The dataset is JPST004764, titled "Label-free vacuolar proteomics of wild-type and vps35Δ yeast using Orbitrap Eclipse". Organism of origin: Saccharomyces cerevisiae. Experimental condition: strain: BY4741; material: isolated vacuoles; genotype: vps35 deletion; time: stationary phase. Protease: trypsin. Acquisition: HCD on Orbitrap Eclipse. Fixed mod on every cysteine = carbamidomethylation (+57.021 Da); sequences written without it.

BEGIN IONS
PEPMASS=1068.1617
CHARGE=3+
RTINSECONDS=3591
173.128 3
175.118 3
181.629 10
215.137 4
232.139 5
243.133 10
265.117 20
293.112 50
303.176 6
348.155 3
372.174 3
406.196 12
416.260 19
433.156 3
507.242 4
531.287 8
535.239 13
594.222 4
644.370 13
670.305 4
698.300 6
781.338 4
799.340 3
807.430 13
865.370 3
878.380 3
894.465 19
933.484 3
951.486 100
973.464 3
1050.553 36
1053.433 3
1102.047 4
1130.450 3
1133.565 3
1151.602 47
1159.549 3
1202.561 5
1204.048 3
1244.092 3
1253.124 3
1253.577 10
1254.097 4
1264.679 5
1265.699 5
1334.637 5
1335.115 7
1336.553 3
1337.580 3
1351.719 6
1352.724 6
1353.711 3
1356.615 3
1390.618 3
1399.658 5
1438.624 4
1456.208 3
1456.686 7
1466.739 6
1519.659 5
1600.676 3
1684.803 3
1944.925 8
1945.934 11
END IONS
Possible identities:
* YEIEYTSDEKPYSMDSLTVGSYLDLAGR	99%
Modified residues: none; Formula: C141H212N32O51S; Monoisotopic mass: 3201.4700 Da; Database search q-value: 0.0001; From protein: Endopolyphosphatase (PPN1, Q04119); Location: 623-650; Species: Saccharomyces cerevisiae
Matched peaks: y1 (175.118); internal LT (215.137); y2 (232.139); internal EI (243.133); a2 (265.117); b2 (293.112); y3 (303.176); internal PYS (348.155); internal EIE (372.174); b3 (406.196); y4 (416.260); internal TSDE (433.156); a4 (507.242); y5 (531.287); b4 (535.239); internal PYSMD (594.222); y6 (644.370); a5 (670.305); b5 (698.300); b6-H2O (781.338); b6 (799.340); y7 (807.430); y8 (894.465); y9-H2O (933.484); y9 (951.486); y10 (1050.553); b9 (1130.450); y11 (1151.602); y22++ (1202.561); y23-H2O++ (1244.092); y12 (1264.679); b11-H2O (1337.580); y13 (1351.719); y13 isotope (1352.724); y25-NH3++ (1390.618); y14 (1466.739); y16 (1684.803); y18 (1944.925); y18 isotope (1945.934)